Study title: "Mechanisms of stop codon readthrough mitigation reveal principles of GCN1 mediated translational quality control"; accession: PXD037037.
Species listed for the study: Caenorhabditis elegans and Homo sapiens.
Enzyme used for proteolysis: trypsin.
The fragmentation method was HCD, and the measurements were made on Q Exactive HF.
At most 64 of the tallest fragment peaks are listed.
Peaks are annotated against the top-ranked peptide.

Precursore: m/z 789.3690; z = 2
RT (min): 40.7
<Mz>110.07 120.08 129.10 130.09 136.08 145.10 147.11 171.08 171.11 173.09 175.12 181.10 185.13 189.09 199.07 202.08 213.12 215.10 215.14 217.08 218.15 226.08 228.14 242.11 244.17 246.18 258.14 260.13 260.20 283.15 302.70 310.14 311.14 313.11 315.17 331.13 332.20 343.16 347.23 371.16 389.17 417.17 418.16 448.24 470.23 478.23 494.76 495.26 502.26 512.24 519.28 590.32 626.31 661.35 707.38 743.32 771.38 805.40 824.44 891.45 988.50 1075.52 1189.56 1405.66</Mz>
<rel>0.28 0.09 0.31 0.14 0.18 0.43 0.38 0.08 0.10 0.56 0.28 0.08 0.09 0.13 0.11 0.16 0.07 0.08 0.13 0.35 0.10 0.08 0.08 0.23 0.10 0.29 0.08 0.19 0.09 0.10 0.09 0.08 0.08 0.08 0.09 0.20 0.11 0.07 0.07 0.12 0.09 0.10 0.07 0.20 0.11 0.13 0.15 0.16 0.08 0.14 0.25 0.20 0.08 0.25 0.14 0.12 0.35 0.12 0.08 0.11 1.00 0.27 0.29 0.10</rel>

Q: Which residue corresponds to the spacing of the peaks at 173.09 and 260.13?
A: Observed 87.04, residue mass 87.03, matched to serine (S).

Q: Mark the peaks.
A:
y1 +K 147.11
y2 +V 246.18
y4 +SD 448.24
y5 +A 519.28
y6 +A 590.32
y7 +A 661.35
y9 +TE 891.45
y10 +P 988.50
y10++ 494.76
y11 +S 1075.52
y12 +N 1189.56
y14 +SE 1405.66
b2 +TA 173.09
b3 +S 260.13
b4 +E 389.17
y1-H2O 129.10
y1-NH3 130.09
y5-NH3 502.26
b3-H2O 242.11
b4-H2O 371.16
a2 145.10
int(SE-CO) 189.09
int(SE-H2O) 199.07
int(NS) 202.08
int(DV) 215.10
int(SE) 217.08
int(SEN-H2O) 313.11
int(SEN) 331.13
int(EAAA) 343.16
y10++ isotope 495.26

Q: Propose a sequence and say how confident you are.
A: TASENSPTEAAASDVK [confident]

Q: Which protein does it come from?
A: Tetratricopeptide SHNi-TPR domain-containing protein (nasp-2, O17687, Caenorhabditis elegans), residues 52 to 67.